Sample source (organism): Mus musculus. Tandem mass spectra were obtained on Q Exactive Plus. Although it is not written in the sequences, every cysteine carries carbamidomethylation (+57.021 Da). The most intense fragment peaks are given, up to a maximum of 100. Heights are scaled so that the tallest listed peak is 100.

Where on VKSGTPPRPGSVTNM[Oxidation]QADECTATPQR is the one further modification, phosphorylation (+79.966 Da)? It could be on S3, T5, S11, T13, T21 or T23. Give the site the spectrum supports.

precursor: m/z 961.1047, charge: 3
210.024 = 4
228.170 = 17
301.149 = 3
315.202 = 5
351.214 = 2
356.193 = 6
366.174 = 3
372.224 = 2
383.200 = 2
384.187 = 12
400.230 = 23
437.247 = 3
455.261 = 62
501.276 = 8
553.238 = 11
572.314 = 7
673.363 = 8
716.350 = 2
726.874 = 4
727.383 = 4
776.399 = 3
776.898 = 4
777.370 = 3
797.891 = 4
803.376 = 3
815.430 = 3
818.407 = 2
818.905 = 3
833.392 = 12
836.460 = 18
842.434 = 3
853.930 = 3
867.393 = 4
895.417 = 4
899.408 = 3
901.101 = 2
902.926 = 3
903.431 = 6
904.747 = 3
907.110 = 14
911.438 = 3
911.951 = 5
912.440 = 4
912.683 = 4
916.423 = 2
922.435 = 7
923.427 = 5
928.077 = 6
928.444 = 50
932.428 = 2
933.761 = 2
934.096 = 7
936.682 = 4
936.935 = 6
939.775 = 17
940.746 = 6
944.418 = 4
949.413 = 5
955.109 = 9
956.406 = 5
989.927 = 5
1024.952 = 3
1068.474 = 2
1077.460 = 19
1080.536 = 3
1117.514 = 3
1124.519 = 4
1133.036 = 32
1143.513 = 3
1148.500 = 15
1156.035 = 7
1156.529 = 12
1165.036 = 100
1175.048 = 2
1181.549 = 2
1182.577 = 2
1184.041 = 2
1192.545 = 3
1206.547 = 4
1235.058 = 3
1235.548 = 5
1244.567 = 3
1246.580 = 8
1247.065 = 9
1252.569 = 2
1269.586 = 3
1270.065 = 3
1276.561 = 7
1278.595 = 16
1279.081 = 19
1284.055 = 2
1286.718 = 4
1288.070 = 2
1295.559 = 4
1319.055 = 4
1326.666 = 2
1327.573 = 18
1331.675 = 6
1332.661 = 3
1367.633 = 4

So it is T5: VKSGT[Phospho]PPRPGSVTNM[Oxidation]QADECTATPQR. b3 at 315.202, b4 at 372.224 and y23²⁺ at 1284.055 can be matched with the modification on T5, but not with it on S3. b5 at 553.238, y18²⁺ at 989.927 and y21²⁺ at 1165.036 will fit T5 but will not fit S11. Putting the modification on T5 matches b5 at 553.238, y18²⁺ at 989.927 and y21²⁺ at 1165.036; putting it on T13 does not.

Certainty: very high, 99%
Interpreted peaks:
228.170 → b2
315.202 → b3
351.214 → internal-PPR
372.224 → b4
383.200 → y3-NH3
400.230 → y3
455.261 → b5-H3PO4
501.276 → y4
553.238 → b5
572.314 → y5
673.363 → y6
803.376 → b15²⁺
833.392 → y7
853.930 → b17-H3PO4²⁺
902.926 → b17²⁺
903.431 → b17²⁺ isotope
928.077 → y25³⁺
928.444 → p-H3PO4³⁺
939.775 → p-CH4SO³⁺
944.418 → y8-H2O
989.927 → y18²⁺
1024.952 → b19²⁺
1077.460 → y9
1133.036 → y21-CH4SO²⁺
1148.500 → y10
1156.035 → y21-H2O²⁺
1156.529 → y21-NH3²⁺
1165.036 → y21²⁺
1192.545 → b23-H3PO4²⁺
1206.547 → y22-H3PO4²⁺
1235.058 → y23-H3PO4²⁺
1235.548 → y23-H3PO4²⁺ isotope
1276.561 → y11
1284.055 → y23²⁺
1295.559 → y24-CH4SO²⁺
1319.055 → y24-NH3²⁺
1326.666 → b13-H2O
1327.573 → y24²⁺